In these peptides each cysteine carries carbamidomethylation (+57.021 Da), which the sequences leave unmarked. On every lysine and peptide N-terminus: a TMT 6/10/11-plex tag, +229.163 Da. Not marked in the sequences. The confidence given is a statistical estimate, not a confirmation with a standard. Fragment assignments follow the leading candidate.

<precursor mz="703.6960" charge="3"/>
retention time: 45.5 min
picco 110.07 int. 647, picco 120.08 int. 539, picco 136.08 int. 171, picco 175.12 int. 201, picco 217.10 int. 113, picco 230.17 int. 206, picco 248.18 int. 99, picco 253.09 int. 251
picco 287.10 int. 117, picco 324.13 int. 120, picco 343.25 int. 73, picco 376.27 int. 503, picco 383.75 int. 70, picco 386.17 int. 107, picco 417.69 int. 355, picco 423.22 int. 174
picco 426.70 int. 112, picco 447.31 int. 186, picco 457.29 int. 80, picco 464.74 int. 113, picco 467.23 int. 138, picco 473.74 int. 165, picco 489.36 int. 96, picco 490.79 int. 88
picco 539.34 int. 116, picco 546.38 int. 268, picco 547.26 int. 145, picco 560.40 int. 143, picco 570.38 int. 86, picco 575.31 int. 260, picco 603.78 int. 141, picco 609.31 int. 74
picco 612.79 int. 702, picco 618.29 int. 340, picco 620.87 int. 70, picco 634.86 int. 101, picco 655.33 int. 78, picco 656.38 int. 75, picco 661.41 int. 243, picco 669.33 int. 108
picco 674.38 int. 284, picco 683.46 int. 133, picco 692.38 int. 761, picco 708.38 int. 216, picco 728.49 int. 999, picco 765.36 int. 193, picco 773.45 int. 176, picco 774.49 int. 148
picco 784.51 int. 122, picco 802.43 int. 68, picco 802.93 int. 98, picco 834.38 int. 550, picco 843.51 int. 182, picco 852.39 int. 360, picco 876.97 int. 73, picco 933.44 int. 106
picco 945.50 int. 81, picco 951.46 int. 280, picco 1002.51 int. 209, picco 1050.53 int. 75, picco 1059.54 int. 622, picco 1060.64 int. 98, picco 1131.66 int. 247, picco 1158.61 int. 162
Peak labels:
175.12 y1 +R
575.31 y5
674.38 y6 +V
773.45 y7 +V
945.50 y9 +GD
1002.51 y10 +G
1059.54 y11 +G
1158.61 y12 +V
547.26 b3 +DSD
618.29 b4 +A
765.36 b5 +F
852.39 b6 +S
951.46 b7 +V
1050.53 b8 +V
464.74 y9-NH3^2
834.38 b6-H2O
287.10 int(GGGD)
120.08 F immonium
230.17 cleaved tag
Candidate sequences:
1) DSDAFSVVGGGDVVSAIER - near certain
Error: +3.5 ppm | Explained intensity: 35% | Cleavages seen: 12 of 18 | Protein match: Phosphoglycerate kinase (pgk, A0A6P1ZLI5) | Order not fixed by the main ion series: D1-D3, G11-D12, S15-E18
Another precursor seems to contribute: LVQITFEAHDPALAK [z=3] - y1 376.27, y2 447.31, y3 560.40, b3 570.38, b4 683.46, y5 728.49, b5 784.51, y6 843.51, b8 1131.66

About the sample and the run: The biological material was derived from Oceanidesulfovibrio marinus. Experimental condition: run type: fraction series; strain: CS1; material: cells. Proteins were proteolysed with trypsin. Mass spectrometer Q Exactive Plus, fragmentation HCD.